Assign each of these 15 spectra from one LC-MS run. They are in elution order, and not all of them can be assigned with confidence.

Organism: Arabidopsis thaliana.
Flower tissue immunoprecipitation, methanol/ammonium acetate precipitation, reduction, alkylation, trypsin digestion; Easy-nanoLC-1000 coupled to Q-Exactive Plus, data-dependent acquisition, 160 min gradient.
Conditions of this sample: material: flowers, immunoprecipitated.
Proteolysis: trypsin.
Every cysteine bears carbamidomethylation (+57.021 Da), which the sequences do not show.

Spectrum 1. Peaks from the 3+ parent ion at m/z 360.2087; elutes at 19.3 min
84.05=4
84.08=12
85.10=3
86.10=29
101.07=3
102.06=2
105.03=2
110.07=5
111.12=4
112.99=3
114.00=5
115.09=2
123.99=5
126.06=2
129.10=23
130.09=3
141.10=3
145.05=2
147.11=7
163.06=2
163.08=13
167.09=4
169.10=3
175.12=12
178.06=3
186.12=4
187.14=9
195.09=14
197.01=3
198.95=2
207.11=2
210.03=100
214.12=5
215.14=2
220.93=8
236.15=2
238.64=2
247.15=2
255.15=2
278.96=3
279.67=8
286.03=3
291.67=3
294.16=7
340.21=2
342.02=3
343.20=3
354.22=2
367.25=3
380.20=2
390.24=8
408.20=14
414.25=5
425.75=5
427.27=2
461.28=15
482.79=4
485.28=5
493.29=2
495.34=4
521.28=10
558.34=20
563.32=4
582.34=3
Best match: GHVNLPASKR
Reliability: 99%
Other candidates: none
Theoretical neutral mass: 1077.6043 Da
Stretches of unproven order: G1-H2, S8-K9
Fragment assignments:
immonium K-NH3 84.08
immonium L/I 86.10
immonium H 110.07
a2 167.09
y1 175.12
b2 195.09
y5(2+) 279.67
b3 294.16
a4 380.20
y3 390.24
b4 408.20
y4 461.28
a5 493.29
b5 521.28
y5 558.34

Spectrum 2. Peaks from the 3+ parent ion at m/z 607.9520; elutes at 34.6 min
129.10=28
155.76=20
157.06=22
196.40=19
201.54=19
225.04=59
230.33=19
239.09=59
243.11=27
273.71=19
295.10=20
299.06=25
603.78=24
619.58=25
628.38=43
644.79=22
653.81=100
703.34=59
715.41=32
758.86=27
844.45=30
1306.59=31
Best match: SSNQVGSSACESPERVK
Reliability: 90%
Other candidates: none
Theoretical neutral mass: 1820.8323 Da
Protein's organism: Arabidopsis thaliana
Stretches of unproven order: S1-Q4, G6-C10, P13-K17
Fragment assignments:
y1-H2O 129.10
b2-H2O 157.06
int NQ 243.11
y5 628.38
y12-H2O(2+) 644.79
y12(2+) 653.81
y13(2+) 703.34
y6 715.41
y14-NH3(2+) 758.86
y7 844.45
y12 1306.59

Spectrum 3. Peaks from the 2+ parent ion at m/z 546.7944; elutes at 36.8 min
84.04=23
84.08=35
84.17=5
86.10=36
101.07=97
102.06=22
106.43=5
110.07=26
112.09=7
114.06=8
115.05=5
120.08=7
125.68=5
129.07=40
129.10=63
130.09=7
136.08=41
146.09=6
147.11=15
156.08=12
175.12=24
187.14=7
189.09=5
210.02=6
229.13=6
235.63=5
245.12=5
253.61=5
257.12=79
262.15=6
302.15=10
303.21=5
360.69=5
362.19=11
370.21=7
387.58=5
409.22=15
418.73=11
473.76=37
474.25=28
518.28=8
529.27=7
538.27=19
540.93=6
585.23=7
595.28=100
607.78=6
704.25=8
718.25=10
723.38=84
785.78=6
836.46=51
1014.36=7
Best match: GAQLKGEFSR
Reliability: 99%
Other candidates: none
Theoretical neutral mass: 1091.5724 Da
Stretches of unproven order: G6-E7
Fragment assignments:
immonium E-H2O 84.04
immonium K-NH3 84.08
immonium L/I 86.10
a2 101.07
immonium E 102.06
immonium R-NH3 112.09
immonium F 120.08
b2 129.07
y1 175.12
a3 229.13
y2-NH3 245.12
b3 257.12
y2 262.15
y6(2+) 362.19
b4 370.21
y3 409.22
y7(2+) 418.73
y8-H2O(2+) 473.76
y8-NH3(2+) 474.25
y9(2+) 518.28
y5 595.28
y6 723.38
y7 836.46

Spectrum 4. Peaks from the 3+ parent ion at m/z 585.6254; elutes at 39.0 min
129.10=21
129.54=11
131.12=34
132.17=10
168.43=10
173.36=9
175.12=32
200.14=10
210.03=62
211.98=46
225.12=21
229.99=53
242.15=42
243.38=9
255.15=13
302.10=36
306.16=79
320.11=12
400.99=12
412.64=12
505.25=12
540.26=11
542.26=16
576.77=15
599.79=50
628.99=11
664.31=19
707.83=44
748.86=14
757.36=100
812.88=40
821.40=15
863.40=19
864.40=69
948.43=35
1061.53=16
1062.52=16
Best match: LQVSEHLNQCNKER
Reliability: 99%
Other candidates: none
Theoretical neutral mass: 1753.8530 Da
Stretches of unproven order: H6-L7, N8-E13
Fragment assignments:
y1 175.12
b2-NH3 225.12
b2 242.15
y12(3+) 505.25
b5-NH3 540.26
y9(2+) 599.79
y10(2+) 664.31
y11(2+) 707.83
y12-NH3(2+) 748.86
y12(2+) 757.36
y13-NH3(2+) 812.88
y13(2+) 821.40
y7 948.43

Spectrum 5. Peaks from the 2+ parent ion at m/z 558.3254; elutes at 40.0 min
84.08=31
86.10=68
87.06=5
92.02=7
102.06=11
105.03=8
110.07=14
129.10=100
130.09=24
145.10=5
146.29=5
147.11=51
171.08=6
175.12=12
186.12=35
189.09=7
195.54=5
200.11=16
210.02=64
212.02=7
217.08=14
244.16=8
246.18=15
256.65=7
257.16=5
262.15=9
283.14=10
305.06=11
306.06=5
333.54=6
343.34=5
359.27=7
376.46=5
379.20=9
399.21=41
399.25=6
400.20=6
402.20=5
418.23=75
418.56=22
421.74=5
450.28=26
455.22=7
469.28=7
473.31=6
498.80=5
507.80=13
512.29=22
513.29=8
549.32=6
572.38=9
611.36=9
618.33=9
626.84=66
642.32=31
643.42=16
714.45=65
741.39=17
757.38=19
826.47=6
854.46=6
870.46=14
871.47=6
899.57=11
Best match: TDGKAAVNLVK
Reliability: 99%
Other candidates: none
Theoretical neutral mass: 1114.6346 Da
Stretches of unproven order: G3-K4
Fragment assignments:
immonium K-NH3 84.08
immonium L/I 86.10
immonium N 87.06
y1-H2O 129.10
y1-NH3 130.09
y1 147.11
a2 189.09
b2 217.08
y2 246.18
int GKA 257.16
y3 359.27
b8(2+) 379.20
b4 402.20
y9(2+) 450.28
b5-H2O 455.22
y4 473.31
y10-H2O(2+) 498.80
y10(2+) 507.80
precursor-H2O(2+) 549.32
y5 572.38
y6 643.42
y7 714.45
b8 757.38
b9 870.46
y9 899.57

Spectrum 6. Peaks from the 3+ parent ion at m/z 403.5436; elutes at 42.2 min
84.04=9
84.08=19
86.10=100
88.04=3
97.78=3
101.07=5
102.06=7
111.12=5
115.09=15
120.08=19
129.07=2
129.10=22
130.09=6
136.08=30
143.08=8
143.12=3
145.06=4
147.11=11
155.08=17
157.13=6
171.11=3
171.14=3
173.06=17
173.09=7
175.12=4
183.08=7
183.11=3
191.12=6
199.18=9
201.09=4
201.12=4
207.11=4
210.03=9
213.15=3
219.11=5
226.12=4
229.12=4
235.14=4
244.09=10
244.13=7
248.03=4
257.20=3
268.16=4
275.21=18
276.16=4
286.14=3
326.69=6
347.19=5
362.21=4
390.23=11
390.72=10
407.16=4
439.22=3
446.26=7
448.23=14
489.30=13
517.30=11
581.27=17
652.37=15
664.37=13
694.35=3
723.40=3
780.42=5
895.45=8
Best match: EAIDGAYVDKK
Reliability: 99%
Other candidates: none
Theoretical neutral mass: 1207.6085 Da
Protein's organism: Arabidopsis thaliana
Stretches of unproven order: E1-A2
Fragment assignments:
immonium E-H2O 84.04
immonium K-NH3 84.08
immonium L/I 86.10
immonium D 88.04
int GA-CO 101.07
a1 102.06
int GA 129.07
y1-H2O 129.10
y1-NH3 130.09
immonium Y 136.08
int DG-CO 145.06
y1 147.11
int DG 173.06
a2 173.09
b2-H2O 183.08
b2 201.09
int ID-CO 201.12
int ID 229.12
int DGA 244.09
int DK 244.13
y2-H2O 257.20
y2 275.21
int IDG 286.14
y5(2+) 326.69
y6(2+) 362.21
y3 390.23
y7(2+) 390.72
int DGAY 407.16
y8-H2O(2+) 439.22
y8(2+) 448.23
y4 489.30
y5 652.37
y6 723.40
y7 780.42
y8 895.45

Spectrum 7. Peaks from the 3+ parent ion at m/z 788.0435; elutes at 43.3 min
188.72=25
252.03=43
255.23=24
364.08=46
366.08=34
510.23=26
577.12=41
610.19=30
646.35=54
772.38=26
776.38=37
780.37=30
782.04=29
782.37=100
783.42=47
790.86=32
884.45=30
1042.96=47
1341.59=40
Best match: TGGPNGSIRNEEEHTHGANSGLK
Reliability: 60%
Other candidates: none
Fragment assignments:
y7 646.35
precursor-H2O(3+) 782.04
precursor-NH3(3+) 782.37
y8 783.42
y9 884.45
b21-H2O(2+) 1042.96
b13 1341.59

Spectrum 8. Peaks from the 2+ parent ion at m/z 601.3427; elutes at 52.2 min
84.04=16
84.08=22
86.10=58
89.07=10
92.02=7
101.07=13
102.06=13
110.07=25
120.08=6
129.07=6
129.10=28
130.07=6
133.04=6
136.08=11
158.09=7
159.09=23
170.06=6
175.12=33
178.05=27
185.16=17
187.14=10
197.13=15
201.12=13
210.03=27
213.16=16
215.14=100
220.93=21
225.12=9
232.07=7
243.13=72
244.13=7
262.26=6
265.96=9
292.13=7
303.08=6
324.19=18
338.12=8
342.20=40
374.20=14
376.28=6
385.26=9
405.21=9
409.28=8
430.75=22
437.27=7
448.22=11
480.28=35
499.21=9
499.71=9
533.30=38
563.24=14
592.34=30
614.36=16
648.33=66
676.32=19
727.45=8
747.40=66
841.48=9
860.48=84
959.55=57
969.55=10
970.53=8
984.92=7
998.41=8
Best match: EIVLVDKTER
Reliability: 99%
Other candidates: none
Theoretical neutral mass: 1200.6714 Da
Stretches of unproven order: E1-I2, T8-E9
Fragment assignments:
immonium E-H2O 84.04
immonium K-NH3 84.08
immonium L/I 86.10
a1 102.06
y1-NH3 158.09
y1 175.12
int IV-CO 185.16
int IV 213.16
a2 215.14
b2-H2O 225.12
b2 243.13
b3-H2O 324.19
b3 342.20
y6(2+) 374.20
y3 405.21
y7(2+) 430.75
b4-H2O 437.27
y8(2+) 480.28
y4 533.30
precursor-H2O(2+) 592.34
y5 648.33
y6 747.40
y7 860.48
y8 959.55

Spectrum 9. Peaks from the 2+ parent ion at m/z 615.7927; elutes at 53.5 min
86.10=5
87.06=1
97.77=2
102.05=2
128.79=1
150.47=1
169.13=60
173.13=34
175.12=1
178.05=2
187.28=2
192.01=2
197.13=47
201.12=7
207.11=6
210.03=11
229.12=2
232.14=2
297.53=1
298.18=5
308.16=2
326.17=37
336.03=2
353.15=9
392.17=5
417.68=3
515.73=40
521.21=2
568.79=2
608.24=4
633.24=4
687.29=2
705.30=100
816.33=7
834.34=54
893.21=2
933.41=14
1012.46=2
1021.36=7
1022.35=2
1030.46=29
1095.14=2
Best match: SIPVEPSECGR
Reliability: 99%
Other candidates: none
Theoretical neutral mass: 1229.5710 Da
Stretches of unproven order: S1-I2
Fragment assignments:
immonium L/I 86.10
immonium E 102.05
int PV-CO 169.13
a2 173.13
y1 175.12
int PV 197.13
b2 201.12
int VE 229.12
y2 232.14
b3 298.18
int PVE-H2O 308.16
int PVE 326.17
y6(2+) 353.15
y3 392.17
y7(2+) 417.68
y9(2+) 515.73
y4 521.21
y5 608.24
y6 705.30
y7-H2O 816.33
y7 834.34
y8 933.41
y9 1030.46

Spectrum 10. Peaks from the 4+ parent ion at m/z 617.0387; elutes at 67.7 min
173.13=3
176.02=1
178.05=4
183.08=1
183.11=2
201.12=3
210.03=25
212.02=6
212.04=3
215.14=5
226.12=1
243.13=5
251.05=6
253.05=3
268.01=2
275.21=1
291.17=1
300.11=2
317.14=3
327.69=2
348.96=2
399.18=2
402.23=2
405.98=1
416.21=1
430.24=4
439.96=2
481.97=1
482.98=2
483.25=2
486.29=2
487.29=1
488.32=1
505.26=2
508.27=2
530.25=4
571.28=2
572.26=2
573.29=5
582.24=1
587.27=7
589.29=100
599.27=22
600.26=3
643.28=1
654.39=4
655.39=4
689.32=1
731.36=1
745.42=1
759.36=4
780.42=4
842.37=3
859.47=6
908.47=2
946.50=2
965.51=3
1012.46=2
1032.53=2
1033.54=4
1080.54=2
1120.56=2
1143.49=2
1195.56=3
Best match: LEAQGGRGGEEWDDGGAYENVKK
Reliability: 90%
Other candidates: none
Theoretical neutral mass: 2464.1255 Da
Stretches of unproven order: L1-E2, A3-Q4, G5-W12, G16-A17, Y18-E19, N20-V21
Fragment assignments:
a2 215.14
b2 243.13
y2 275.21
y9(2+) 483.25
y4 488.32
y11-H2O(2+) 589.29
y6 780.42
y8 908.47
y9 965.51
y19(2+) 1012.46
y10 1080.54
y11 1195.56

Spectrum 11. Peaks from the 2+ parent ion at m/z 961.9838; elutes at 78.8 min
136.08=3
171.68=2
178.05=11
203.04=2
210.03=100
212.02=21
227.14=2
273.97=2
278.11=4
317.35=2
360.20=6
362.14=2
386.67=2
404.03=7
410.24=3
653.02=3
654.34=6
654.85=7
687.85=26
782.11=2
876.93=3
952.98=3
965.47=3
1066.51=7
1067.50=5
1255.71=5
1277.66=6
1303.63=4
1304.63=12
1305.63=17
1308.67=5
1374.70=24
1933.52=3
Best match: AVYNTPPSKFETIDQGR
Reliability: 90%
Other candidates: none
Theoretical neutral mass: 1921.9534 Da
Stretches of unproven order: A1-V2, Y3-T5, P7-K9, F10-D14, Q15-R17
Fragment assignments:
immonium Y 136.08
y3 360.20
int PPSK 410.24
y12(2+) 687.85
y15(2+) 876.93
precursor-H2O(2+) 952.98
y8 965.47
y11 1277.66
y12 1374.70

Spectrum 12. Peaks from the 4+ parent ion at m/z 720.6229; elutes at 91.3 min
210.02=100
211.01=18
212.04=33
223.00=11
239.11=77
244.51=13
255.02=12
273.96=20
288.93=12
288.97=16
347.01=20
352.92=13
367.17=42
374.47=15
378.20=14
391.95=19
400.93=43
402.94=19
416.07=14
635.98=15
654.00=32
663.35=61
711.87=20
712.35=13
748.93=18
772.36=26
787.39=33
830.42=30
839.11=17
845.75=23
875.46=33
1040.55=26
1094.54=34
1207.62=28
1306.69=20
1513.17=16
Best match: THQPESPTARPGNTVVLSIDCLKGSSK
Reliability: 60%
Other candidates: none
Fragment assignments:
b2 239.11
b3 367.17
y4 378.20
b15(2+) 787.39
y16-H2O(2+) 830.42
y10 1094.54
y11 1207.62
y12 1306.69

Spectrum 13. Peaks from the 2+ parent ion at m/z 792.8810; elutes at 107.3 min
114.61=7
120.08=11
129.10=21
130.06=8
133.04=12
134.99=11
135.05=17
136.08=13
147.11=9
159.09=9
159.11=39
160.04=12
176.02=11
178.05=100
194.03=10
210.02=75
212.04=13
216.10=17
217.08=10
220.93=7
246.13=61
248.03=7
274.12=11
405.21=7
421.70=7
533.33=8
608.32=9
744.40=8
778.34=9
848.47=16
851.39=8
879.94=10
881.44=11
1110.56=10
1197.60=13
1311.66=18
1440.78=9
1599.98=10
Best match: CINSDFDTVTATLK
Reliability: 90%
Other candidates: none
Theoretical neutral mass: 1583.7501 Da
Stretches of unproven order: C1-I2, D5-F6, D7-V9, T10-L13
Fragment assignments:
immonium F 120.08
y1-H2O 129.10
a1 133.04
y1 147.11
a2 246.13
b2 274.12
y5 533.33
y8 848.47
y10 1110.56
y11 1197.60
y12 1311.66

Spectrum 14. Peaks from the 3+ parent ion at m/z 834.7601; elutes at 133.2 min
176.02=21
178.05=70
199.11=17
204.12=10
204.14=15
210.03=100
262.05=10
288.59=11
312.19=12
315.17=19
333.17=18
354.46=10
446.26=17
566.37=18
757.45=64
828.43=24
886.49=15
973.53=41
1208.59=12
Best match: AIALECGILSSDADLSEPTLIEGK
Reliability: 90%
Other candidates: none
Theoretical neutral mass: 2501.2571 Da
Stretches of unproven order: A1-I8, L9-S16, P18-L20, G23-K24
Fragment assignments:
int PT 199.11
y2 204.14
int PTL 312.19
y3-H2O 315.17
y3 333.17
y4 446.26
y7 757.45
b8 828.43
y8 886.49

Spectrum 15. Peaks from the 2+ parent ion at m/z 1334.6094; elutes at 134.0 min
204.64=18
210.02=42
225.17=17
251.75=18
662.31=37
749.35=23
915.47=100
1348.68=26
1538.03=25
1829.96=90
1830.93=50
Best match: GCSYCPNPPLSSPFELLSPSEAMK
Reliability: 60%
Other candidates: none
Fragment assignments:
y6 662.31
y7 749.35
y17(2+) 915.47
y12 1348.68